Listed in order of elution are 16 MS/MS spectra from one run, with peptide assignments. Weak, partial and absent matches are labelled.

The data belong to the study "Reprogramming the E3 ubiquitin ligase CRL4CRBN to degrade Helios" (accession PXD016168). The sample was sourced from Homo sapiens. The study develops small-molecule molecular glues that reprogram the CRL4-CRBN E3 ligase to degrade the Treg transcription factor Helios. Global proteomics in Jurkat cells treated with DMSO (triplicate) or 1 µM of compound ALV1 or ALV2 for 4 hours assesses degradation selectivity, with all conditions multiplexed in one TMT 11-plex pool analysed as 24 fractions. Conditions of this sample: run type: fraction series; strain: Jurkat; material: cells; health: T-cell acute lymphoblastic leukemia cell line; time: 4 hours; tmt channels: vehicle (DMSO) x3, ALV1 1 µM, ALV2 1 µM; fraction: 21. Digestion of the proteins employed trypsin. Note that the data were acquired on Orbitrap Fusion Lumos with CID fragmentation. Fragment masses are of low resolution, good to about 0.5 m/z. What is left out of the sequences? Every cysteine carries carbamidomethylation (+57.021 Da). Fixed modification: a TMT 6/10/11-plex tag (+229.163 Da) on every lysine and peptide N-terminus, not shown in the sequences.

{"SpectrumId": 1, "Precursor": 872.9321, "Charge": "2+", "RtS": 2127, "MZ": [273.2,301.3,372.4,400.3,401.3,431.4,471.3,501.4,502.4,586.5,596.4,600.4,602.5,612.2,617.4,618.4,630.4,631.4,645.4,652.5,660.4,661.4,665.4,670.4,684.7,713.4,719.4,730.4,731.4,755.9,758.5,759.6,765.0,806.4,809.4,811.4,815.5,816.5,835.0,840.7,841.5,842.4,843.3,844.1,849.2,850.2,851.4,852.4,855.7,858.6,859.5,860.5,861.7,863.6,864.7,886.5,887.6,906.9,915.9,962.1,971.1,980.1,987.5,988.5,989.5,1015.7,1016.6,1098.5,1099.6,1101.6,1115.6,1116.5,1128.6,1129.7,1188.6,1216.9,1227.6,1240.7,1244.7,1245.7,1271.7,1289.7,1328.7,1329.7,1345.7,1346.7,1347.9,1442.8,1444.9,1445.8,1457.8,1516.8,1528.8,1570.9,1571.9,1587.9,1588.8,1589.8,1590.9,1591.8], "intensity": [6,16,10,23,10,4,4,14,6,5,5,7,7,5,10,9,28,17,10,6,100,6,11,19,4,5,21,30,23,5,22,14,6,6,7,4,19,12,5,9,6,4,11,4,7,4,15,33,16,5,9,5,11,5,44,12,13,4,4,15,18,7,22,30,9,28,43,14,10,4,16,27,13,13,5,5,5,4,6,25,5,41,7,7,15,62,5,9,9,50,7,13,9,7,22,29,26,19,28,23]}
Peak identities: no ion series assigned
Peptide call: unknown

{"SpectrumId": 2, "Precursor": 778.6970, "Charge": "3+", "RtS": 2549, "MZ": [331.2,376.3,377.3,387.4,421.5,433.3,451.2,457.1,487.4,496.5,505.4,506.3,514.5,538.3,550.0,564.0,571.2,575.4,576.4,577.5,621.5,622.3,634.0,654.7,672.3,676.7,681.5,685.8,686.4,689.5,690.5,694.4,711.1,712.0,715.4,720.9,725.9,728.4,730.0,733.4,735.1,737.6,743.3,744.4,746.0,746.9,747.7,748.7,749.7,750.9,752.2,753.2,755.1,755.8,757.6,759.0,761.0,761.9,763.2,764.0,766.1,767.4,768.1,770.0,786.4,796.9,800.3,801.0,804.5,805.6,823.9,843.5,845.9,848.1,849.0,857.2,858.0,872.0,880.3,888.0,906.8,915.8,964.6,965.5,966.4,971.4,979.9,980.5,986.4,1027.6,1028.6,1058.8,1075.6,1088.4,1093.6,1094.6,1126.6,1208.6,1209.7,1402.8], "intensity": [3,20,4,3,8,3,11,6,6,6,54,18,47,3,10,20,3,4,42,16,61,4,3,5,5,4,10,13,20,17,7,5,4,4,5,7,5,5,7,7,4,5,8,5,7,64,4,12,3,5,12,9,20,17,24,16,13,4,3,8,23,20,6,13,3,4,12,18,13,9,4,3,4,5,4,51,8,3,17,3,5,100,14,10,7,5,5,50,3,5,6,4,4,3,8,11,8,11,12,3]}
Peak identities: a1 = 331.2, y1 = 376.3, y1 isotope = 377.3, b5 2+ = 421.5, y2-H2O = 487.4, y2 = 505.4, y2 isotope = 506.3, b7 2+ = 514.5, b8 2+ = 564.0, y3 = 576.4, y3 isotope = 577.5, b9 2+ = 621.5, b10 2+ = 685.8, y4 = 689.5, y4 isotope = 690.5, b11 2+ = 766.1, y5 = 804.5, b13 2+ = 880.3, b14 2+ = 915.8, y6 = 964.6, y6 isotope = 965.5, b7 = 1027.6, y7-H2O = 1075.6, y7 = 1093.6, b8 = 1126.6, y8 = 1208.6
Peptide call: EHGQCADVDECS(fo)LAEK
P(correct): 90%
Close rivals: none in contention

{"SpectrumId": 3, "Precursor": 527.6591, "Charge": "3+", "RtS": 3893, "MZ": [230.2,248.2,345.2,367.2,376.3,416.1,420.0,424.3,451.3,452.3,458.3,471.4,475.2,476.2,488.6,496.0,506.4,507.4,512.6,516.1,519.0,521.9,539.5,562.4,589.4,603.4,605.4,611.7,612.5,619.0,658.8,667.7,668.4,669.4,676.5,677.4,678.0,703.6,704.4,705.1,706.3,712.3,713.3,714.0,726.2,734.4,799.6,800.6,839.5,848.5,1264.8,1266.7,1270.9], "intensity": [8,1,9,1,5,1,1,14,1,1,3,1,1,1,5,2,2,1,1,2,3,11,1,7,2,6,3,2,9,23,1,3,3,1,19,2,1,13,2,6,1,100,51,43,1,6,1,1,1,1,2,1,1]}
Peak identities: b1 = 345.2, y1 = 376.3, y3 2+ = 424.3, b2 = 458.3, precursor-H2O 3+ = 521.9, y5 2+ = 562.4, b6 2+ = 603.4, b3 = 605.4, y6 2+ = 619.0, b4 = 734.4, b5 = 848.5
Peptide call: DLFENKK
P(correct): 99%
Close rivals: none in contention

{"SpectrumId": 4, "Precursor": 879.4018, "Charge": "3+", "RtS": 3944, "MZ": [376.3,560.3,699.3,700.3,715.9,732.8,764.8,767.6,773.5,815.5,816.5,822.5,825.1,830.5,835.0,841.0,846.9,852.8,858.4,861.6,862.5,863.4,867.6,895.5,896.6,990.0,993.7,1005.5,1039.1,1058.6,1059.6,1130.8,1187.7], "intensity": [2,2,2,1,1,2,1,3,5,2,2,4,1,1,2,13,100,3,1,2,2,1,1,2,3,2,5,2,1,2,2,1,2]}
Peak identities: y10 2+ = 732.8, y11-H3PO4 2+ = 767.6, b12-H3PO4 2+ = 773.5, b12 2+ = 822.5, precursor-H3PO4 3+ = 846.9, y6 = 993.7, b7 = 1005.5
Peptide call: NTDNSEDS(ph)RAEDNFNLEK
P(correct): 85%
Close rivals: other - 15%

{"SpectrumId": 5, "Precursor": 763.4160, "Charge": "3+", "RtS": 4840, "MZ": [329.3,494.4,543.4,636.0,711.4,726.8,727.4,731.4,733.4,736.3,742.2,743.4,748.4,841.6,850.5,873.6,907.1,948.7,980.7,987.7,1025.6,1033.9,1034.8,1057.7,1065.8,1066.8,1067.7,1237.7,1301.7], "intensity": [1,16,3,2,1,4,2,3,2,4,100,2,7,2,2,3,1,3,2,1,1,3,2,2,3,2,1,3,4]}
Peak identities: b1 = 329.3, y7 2+ = 494.4, y12-H2O 2+ = 748.4, y14-H2O 2+ = 841.6, b12 2+ = 873.6, y16 2+ = 980.7, b16 2+ = 1057.7, b10 = 1301.7
Peptide call: VM(ox)LGET(fo)NPADSKPGTIR
P(correct): 30%
Close rivals: other - 70%

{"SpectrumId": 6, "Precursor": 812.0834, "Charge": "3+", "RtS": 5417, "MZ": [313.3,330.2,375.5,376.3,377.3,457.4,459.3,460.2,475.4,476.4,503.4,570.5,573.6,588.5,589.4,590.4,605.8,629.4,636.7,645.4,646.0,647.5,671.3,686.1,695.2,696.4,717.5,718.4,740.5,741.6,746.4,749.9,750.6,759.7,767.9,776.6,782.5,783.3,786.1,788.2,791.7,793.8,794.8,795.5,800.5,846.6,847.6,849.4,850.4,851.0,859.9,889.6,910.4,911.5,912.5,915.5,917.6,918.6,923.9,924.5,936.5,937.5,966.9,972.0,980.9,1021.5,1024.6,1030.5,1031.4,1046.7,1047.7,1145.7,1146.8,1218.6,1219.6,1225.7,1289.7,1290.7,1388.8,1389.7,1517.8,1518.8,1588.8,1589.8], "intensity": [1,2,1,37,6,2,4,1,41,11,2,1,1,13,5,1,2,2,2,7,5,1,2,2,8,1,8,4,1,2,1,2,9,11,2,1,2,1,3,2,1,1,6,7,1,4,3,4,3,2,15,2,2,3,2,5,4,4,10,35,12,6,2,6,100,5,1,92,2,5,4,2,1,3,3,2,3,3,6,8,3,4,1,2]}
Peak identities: y1 = 376.3, y1 isotope = 377.3, y6 2+ = 459.3, y2 = 475.4, y2 isotope = 476.4, y3 = 588.5, y3 isotope = 589.4, b12 2+ = 645.4, b13-H2O 2+ = 686.1, b13 2+ = 695.2, y4 = 717.5, y4 isotope = 718.4, b14 2+ = 759.7, y5 = 846.6, y5 isotope = 847.6, b7 = 849.4, b7 isotope = 850.4, b16 2+ = 859.9, y6 = 917.6, b17 2+ = 923.9, b8 = 936.5, b8 isotope = 937.5, b18 2+ = 980.9, y7 = 1046.7, y7 isotope = 1047.7, b11 = 1218.6, b12 = 1289.7, b12 isotope = 1290.7, b13 = 1388.8, b14 = 1517.8, b14 isotope = 1518.8, b15 = 1588.8
Peptide call: N(deam)GTSGSDSPGQAVEAEEIVK
P(correct): 99%
Close rivals: none in contention

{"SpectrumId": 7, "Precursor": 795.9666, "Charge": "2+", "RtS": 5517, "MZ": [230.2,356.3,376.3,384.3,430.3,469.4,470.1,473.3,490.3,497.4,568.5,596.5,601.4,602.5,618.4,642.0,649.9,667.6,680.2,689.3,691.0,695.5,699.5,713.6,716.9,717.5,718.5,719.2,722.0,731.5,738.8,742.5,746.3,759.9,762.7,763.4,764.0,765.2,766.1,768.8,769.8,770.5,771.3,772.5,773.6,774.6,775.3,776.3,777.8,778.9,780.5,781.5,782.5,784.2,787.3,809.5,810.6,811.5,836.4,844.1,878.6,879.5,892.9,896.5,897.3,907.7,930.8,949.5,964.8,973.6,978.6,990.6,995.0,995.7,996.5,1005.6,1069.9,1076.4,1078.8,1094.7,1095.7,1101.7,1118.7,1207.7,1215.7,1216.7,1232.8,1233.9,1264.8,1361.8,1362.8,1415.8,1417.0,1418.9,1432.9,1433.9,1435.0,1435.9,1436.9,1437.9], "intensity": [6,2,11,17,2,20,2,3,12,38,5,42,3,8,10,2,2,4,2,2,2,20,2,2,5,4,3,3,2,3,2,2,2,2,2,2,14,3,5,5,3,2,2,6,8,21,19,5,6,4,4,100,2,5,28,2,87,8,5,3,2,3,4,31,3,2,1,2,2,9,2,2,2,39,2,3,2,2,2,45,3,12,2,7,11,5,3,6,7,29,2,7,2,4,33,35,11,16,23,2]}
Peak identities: a2 = 356.3, y1 = 376.3, b2 = 384.3, a3 = 469.4, y2-NH3 = 473.3, y2 = 490.3, b3 = 497.4, a4 = 568.5, b4 = 596.5, y3-NH3 = 601.4, y3 = 618.4, b5 = 695.5, y4 = 781.5, y4 isotope = 782.5, precursor-H2O 2+ = 787.3, b6 = 810.6, b6 isotope = 811.5, y5-NH3 = 879.5, y5 = 896.5, y5 isotope = 897.3, b7 = 973.6, y6 = 995.7, y6 isotope = 996.5, y7 = 1094.7, y7 isotope = 1095.7, b8 = 1101.7, y8 = 1207.7, b9 = 1215.7, b9 isotope = 1216.7, y9 = 1264.8
Peptide call: PGIVVDYQNK
P(correct): 99%
Close rivals: none in contention

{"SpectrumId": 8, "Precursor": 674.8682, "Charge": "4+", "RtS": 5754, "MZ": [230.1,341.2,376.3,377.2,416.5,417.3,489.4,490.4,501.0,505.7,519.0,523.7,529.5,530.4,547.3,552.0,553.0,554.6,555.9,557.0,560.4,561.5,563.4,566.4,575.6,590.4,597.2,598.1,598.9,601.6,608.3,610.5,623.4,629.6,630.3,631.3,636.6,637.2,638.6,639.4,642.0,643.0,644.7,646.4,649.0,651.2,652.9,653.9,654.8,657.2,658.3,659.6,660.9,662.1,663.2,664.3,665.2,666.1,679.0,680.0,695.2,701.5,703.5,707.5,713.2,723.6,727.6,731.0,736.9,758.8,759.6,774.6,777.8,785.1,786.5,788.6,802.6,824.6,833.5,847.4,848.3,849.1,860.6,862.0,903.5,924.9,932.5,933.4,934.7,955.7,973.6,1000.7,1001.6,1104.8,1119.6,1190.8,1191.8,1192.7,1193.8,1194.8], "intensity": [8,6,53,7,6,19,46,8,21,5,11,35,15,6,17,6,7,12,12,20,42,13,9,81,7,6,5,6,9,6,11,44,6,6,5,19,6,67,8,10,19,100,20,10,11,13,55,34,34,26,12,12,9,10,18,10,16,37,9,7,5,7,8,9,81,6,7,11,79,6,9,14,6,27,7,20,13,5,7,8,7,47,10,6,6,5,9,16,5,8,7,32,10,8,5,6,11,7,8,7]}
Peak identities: y1 = 376.3, y1 isotope = 377.2, b3 2+ = 417.3, y2 = 489.4, y2 isotope = 490.4, y7 2+ = 501.0, b10 3+ = 523.7, b6 2+ = 553.0, y3 = 560.4, y3 isotope = 561.5, b11 3+ = 566.4, b7 2+ = 610.5, b13 3+ = 637.2, b8 2+ = 679.0, b2-NH3 = 701.5, b15 3+ = 713.2, b9 2+ = 727.6, b16 3+ = 736.9, b10 2+ = 785.1, y5 = 788.6, b3 = 833.5, b11 2+ = 849.1, y6 = 903.5, y15 2+ = 932.5, b5-H2O = 973.6, y7 = 1000.7, y7 isotope = 1001.6, b16 2+ or b6 = 1104.8, a7 = 1191.8
Peptide call: KMN(deam)GTLDHPDQPDLDAIK
P(correct): 98%
Close rivals: none in contention

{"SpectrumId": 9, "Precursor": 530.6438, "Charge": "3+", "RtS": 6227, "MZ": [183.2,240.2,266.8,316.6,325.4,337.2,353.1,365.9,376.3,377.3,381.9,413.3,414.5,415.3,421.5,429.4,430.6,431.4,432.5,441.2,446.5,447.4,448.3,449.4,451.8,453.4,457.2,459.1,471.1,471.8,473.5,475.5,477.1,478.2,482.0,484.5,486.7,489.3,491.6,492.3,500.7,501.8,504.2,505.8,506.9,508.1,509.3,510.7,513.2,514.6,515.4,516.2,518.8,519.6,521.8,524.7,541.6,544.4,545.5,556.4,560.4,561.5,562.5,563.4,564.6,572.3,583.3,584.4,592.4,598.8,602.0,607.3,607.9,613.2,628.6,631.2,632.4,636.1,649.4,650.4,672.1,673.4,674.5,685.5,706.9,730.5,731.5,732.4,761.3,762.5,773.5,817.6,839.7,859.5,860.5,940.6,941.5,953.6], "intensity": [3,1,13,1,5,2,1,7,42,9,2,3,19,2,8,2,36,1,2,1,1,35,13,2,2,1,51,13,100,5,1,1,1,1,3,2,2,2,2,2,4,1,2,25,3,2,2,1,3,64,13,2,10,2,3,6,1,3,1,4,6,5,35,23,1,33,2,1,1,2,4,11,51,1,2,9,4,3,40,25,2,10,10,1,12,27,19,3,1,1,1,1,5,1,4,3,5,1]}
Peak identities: y4 2+ = 325.4, b5 2+ = 365.9, y1 = 376.3, y1 isotope = 377.3, y5 2+ = 381.9, b6 2+ = 414.5, y6 2+ = 430.6, y2 = 447.4, y2 isotope = 448.3, y7 2+ = 459.1, b7 2+ = 471.1, b8 2+ = 514.6, y3-H2O = 544.4, b3 = 560.4, y3 = 562.5, b9 2+ = 572.3, b10 2+ = 607.3, y4 = 649.4, b4 = 673.4, b5 = 730.5, b7 = 940.6
Peptide call: MAQLGPISDAK via the M+1 peak
P(correct): 99%
Close rivals: none in contention

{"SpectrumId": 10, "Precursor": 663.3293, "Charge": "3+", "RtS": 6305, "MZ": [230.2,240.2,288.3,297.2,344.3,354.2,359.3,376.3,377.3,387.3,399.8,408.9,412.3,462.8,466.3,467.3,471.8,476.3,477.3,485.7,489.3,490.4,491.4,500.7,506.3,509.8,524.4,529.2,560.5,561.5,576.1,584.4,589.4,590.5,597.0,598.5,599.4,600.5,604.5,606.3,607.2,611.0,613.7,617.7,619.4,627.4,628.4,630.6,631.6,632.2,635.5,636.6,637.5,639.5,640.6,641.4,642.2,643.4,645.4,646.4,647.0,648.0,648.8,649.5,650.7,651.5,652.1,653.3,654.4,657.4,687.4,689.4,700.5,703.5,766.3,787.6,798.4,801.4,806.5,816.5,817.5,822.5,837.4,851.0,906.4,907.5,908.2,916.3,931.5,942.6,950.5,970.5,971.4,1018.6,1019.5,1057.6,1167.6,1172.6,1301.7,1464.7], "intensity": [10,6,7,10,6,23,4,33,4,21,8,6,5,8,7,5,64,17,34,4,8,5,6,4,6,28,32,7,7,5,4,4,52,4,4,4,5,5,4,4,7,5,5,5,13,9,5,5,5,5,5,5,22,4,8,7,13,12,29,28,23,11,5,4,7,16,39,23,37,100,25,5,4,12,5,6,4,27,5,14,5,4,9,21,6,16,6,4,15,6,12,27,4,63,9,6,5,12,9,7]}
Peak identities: y2 = 288.3, y5 2+ = 344.3, y3 = 387.3, y6 2+ = 408.9, y7 2+ = 466.3, b2 = 476.3, y8 2+ = 509.8, y4 = 524.4, b3 = 589.4, b3 isotope = 590.5, b11 2+ = 651.5, precursor-H2O 3+ = 657.4, y5 = 687.4, y13 2+ = 700.5, b5 = 703.5, b13 2+ = 801.4, y6 = 816.5, y6 isotope = 817.5, y15 2+ = 822.5, b14 2+ = 851.0, b15 2+ = 907.5, y7 = 931.5, b8 = 970.5, b8 isotope = 971.4, y8 = 1018.6, y8 isotope = 1019.5, b9 = 1057.6, b10 = 1172.6, b11 = 1301.7, b12 = 1464.7
Peptide call: DMLGGN(-nh3)GISDEYHVIR
P(correct): 60%
Close rivals: other - 40%

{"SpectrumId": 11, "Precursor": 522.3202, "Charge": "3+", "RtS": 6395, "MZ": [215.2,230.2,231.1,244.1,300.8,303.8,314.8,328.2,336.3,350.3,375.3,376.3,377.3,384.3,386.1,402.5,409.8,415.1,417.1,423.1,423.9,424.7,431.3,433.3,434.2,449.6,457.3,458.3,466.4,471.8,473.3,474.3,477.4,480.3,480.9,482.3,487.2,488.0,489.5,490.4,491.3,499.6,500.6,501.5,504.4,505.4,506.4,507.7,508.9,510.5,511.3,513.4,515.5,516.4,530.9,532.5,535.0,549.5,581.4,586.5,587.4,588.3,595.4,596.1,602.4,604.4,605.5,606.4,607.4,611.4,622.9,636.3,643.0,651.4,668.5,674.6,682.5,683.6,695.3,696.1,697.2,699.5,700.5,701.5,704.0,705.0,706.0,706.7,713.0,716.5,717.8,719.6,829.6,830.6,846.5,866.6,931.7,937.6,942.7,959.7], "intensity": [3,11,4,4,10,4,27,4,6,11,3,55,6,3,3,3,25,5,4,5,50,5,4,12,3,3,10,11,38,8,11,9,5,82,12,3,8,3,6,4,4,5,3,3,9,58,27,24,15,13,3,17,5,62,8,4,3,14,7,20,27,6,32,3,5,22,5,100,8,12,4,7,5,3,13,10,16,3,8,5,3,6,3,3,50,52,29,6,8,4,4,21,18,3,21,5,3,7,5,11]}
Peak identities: b3 2+ = 314.8, b4 2+ = 350.3, y1 = 376.3, y1 isotope = 377.3, b5 2+ = 423.9, b6 2+ = 480.3, b2-NH3 = 482.3, y2 = 505.4, precursor-H2O 3+ = 516.4, b7 2+ = 530.9, b8-H2O 2+ = 586.5, b8 2+ = 595.4, y3 = 606.4, y3 isotope = 607.4, b3-NH3 = 611.4, b4-NH3 = 682.5, b4-NH3 isotope = 683.6, b4 = 699.5, b4 isotope = 700.5, y4 = 719.6, b5 = 846.5, y5 = 866.6, y6 = 937.6, b6 = 959.7
Peptide call: RLEAFLTQ(deam)K
P(correct): 99%
Close rivals: none in contention

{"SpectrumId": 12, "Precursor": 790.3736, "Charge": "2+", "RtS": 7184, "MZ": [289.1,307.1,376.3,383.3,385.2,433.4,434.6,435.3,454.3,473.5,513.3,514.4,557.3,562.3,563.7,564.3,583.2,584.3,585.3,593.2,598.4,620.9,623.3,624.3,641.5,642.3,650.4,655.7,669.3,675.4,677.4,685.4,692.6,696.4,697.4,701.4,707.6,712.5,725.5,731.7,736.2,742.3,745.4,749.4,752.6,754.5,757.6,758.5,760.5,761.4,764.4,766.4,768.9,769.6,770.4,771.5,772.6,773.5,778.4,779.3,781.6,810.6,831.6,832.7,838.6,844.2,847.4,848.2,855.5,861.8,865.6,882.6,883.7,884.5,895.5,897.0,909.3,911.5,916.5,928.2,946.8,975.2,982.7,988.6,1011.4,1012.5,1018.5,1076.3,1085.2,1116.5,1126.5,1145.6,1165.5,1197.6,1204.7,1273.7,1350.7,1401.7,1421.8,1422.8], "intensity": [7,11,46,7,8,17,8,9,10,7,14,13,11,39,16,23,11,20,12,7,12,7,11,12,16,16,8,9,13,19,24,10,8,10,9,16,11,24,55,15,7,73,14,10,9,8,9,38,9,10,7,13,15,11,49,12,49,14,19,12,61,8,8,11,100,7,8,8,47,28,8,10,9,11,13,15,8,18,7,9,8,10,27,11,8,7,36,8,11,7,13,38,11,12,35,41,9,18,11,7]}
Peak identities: y2-H2O = 289.1, y2 = 307.1, y3 = 435.3, b3 = 562.3, y4 = 598.4, y5 = 685.4, b4 = 725.5, y6 = 742.3, precursor-H2O 2+ = 781.6, b5 = 838.6, y7 = 855.5, b6 = 895.5, y8 = 1018.5, b8 = 1145.6, y9 = 1165.5, b9 = 1273.7, b10 = 1401.7
Peptide call: NAFYIGSYQQC
P(correct): 99%
Close rivals: none in contention

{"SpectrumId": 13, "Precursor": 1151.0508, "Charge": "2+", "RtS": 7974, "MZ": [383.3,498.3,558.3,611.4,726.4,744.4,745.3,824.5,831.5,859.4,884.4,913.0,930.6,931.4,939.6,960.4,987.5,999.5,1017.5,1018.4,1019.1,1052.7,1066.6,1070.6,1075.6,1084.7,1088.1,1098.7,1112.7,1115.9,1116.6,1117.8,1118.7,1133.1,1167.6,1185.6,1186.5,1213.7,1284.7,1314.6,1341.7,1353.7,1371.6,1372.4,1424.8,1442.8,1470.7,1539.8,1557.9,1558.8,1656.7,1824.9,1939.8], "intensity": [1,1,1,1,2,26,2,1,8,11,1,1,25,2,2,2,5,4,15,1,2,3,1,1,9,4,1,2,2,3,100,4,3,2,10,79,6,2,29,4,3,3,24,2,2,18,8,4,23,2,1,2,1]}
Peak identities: y7-H2O = 726.4, y7 = 744.4, y7 isotope = 745.3, b6 = 831.5, y8 = 859.4, b7 = 930.6, b7 isotope = 931.4, y9 = 960.4, b8 = 987.5, y10-H2O = 999.5, y10 = 1017.5, y10 isotope = 1018.4, b9 = 1116.6, b9 isotope = 1117.8, y12-H2O = 1167.6, y12 = 1185.6, y12 isotope = 1186.5, b10 = 1213.7, b11 = 1284.7, y13 = 1314.6, b12 = 1341.7, y14-H2O = 1353.7, y14 = 1371.6, b13-H2O = 1424.8, b13 = 1442.8, y15 = 1470.7, b14-H2O = 1539.8, b14 = 1557.9, b14 isotope = 1558.8
Peptide call: LSQSGEVGEPAGTDPGLDDLD
P(correct): 99%
Close rivals: none in contention

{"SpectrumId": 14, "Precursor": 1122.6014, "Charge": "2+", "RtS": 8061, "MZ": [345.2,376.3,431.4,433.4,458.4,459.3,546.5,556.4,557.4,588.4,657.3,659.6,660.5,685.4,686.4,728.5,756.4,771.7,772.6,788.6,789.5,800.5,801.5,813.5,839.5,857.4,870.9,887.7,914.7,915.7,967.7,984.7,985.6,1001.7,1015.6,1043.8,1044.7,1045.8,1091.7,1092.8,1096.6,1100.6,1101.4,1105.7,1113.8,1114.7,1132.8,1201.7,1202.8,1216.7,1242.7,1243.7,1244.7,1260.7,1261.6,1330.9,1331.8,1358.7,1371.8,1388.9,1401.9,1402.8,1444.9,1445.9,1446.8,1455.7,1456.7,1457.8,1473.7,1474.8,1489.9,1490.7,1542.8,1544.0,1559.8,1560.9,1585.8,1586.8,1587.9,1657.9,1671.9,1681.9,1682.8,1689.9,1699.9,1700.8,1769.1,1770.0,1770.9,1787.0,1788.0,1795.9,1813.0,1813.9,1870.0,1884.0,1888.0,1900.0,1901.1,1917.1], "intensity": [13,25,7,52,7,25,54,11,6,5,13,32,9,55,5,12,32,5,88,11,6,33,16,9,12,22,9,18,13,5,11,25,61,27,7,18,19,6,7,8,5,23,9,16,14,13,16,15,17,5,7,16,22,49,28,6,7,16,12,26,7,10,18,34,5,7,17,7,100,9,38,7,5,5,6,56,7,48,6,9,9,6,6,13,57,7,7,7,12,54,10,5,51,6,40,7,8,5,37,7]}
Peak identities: y1 = 376.3, b3 = 557.4, y3 = 588.4, y4 = 659.6, y4 isotope = 660.5, b4 = 685.4, b4 isotope = 686.4, y5 = 788.6, y5 isotope = 789.5, b5 = 800.5, b5 isotope = 801.5, y6 = 887.7, b6 = 914.7, b6 isotope = 915.7, y7-NH3 = 967.7, y7 = 984.7, a7 = 1015.6, b7 = 1043.8, b8 = 1100.6, precursor-H2O 2+ = 1113.8, y9 = 1201.7, b9-H2O = 1242.7, b9 = 1260.7, b9 isotope = 1261.6, y10 = 1330.9, y11 = 1444.9, b11 = 1456.7, b11 isotope = 1457.8, y12-NH3 = 1542.8, y12-NH3 isotope = 1544.0, y12 = 1559.8, b12 = 1585.8, y14-H2O = 1769.1, y14 = 1787.0, y14 isotope = 1788.0
Peptide call: VQ(deam)VQDNEGCPVEALVK
P(correct): 65%
Close rivals: VQVQ(deam)DNEGCPVEALVK - 30%

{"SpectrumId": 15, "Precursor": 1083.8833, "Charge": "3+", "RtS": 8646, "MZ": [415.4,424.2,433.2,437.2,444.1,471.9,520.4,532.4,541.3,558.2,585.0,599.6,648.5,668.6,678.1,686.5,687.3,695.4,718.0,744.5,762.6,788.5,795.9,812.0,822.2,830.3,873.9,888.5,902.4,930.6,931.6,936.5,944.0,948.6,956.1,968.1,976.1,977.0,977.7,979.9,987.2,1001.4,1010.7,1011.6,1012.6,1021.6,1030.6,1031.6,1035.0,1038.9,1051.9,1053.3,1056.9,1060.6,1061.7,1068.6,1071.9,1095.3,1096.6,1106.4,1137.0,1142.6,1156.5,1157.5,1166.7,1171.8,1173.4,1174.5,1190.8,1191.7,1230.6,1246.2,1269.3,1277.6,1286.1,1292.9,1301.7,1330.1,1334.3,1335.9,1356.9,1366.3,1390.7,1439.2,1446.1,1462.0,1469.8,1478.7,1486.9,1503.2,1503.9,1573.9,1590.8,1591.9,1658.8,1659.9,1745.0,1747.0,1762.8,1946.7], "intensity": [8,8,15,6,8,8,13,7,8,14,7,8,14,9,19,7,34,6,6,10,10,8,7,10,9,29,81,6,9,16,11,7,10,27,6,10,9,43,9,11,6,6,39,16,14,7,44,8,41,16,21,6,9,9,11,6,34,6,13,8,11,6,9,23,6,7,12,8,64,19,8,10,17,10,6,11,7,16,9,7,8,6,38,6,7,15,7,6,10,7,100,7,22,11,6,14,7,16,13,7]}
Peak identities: y2-H2O = 415.4, y2 = 433.2, y3 = 520.4, b3-NH3 = 541.3, b3 = 558.2, y5 = 648.5, b4 = 687.3, y13 2+ or y6-H2O = 744.5, y6 = 762.6, b5 = 788.5, y16 2+ = 873.9, b6 = 902.4, y8 = 948.6, y18 2+ = 987.2, y9 = 1061.7, b18 2+ = 1095.3, b19-H2O 2+ = 1142.6, y10 = 1190.8, y10 isotope = 1191.7, b9 = 1277.6, b22-H2O 2+ = 1292.9, b22 2+ = 1301.7, b23 2+ = 1330.1, b24-H2O 2+ = 1356.9, y12 or b10 = 1390.7, y13-H2O = 1469.8, b11 = 1503.9, b12-NH3 = 1573.9, b12 = 1590.8, b12 isotope = 1591.9, y15 = 1659.9, b14-H2O = 1745.0, y16 = 1747.0, b14 = 1762.8
Peptide call: IQSETNQCSLISN(deam)GPSLELGENGASGK
P(correct): 90%
Close rivals: none in contention

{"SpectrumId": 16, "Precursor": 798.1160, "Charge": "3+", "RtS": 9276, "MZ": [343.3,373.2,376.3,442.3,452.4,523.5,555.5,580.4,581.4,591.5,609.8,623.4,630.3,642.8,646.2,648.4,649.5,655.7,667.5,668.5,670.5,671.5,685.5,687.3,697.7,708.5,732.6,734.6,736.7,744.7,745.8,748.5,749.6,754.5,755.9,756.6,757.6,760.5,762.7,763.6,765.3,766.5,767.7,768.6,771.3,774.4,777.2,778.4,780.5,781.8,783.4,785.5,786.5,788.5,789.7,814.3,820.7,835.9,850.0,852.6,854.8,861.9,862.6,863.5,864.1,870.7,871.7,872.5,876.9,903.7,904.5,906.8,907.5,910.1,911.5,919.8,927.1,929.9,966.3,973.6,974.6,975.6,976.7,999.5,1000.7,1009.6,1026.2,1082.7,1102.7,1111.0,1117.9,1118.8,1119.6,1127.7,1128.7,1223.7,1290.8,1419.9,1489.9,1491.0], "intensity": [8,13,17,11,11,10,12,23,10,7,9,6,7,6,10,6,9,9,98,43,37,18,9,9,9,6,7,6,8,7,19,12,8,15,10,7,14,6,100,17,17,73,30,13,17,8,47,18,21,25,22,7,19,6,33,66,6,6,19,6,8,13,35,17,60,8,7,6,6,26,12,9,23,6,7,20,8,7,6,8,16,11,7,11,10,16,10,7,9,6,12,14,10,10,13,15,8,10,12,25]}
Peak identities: b1 = 343.3, y1 = 376.3, b2 = 442.3, y6 2+ = 452.4, y2 = 523.5, b3 or b8-H2O 2+ = 555.5, y3 = 580.4, y3 isotope = 581.4, b9 2+ = 646.2, y4 = 667.5, y4 isotope = 668.5, b4 = 670.5, b4 isotope = 671.5, y10 2+ = 697.7, b11 2+ = 745.8, y5-H2O = 748.5, b5 = 757.6, y5 = 766.5, y5 isotope = 767.7, b12 2+ = 814.3, b6-H2O = 852.6, y13 2+ = 861.9, b6 = 870.7, y6 = 903.7, y6 isotope = 904.5, y14 2+ = 919.8, y7 = 974.6, y7 isotope = 975.6, b7 = 999.5, y8 = 1102.7, b8 = 1127.7, b9 = 1290.8, b11 = 1489.9
Peptide call: IVLN(deam)SIEQYQAHVSGFK
P(correct): 98%
Close rivals: none in contention